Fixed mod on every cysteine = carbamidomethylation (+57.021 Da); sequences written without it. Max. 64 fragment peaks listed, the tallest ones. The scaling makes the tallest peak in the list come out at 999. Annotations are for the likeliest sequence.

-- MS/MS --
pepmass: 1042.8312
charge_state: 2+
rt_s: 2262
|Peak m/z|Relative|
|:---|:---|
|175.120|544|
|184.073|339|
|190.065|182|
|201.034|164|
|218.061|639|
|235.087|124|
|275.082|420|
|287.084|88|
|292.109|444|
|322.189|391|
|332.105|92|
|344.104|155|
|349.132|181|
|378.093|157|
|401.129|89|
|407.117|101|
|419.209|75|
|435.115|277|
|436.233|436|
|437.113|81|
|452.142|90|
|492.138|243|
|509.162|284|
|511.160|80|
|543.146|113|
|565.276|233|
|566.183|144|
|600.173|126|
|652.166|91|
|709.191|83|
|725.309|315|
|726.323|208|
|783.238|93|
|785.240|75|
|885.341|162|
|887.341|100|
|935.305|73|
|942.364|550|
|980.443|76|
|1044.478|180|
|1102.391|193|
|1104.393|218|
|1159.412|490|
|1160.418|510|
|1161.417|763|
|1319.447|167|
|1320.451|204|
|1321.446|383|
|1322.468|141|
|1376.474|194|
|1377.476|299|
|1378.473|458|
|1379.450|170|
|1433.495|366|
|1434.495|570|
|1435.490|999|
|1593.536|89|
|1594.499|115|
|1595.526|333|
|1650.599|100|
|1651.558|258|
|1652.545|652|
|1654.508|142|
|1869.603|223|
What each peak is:
y1 175.12
y2 322.19
y3 436.23
y4 565.28
y5 725.31
y6 885.34
y7 942.36
y8 1102.39
y9 1159.41
y10 1319.45
y11 1376.47
y12 1433.50
y13 1593.54
b2 218.06
b3 275.08
b4 435.12
b5 492.14
b6 652.17
b7 709.19
y3-NH3 419.21
a2 190.07
a4 407.12
GCGG internal 332.11
CGC internal 378.09
y9 13C 1160.42
y10 13C 1320.45
y11 13C 1377.48
y11 13C2 1378.47
y12 13C 1434.50
Putative peptide: GCGCGCGGCGCGCCENFR
Conf.: 99%
Modified residues: only the fixed ones | Calculated mass: 2083.6304 Da | Share of listed intensity explained: 52% | Bond coverage: 16 of 17 | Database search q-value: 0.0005 | Neutral mass: 2083.648 Da

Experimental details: Sample organism: Bombyx mori. The sample: material: whole animal; time: egg, freshly laid (white); stage: egg. The digestion used trypsin. The spectra come from Orbitrap Exploris 480, and fragmentation was by HCD.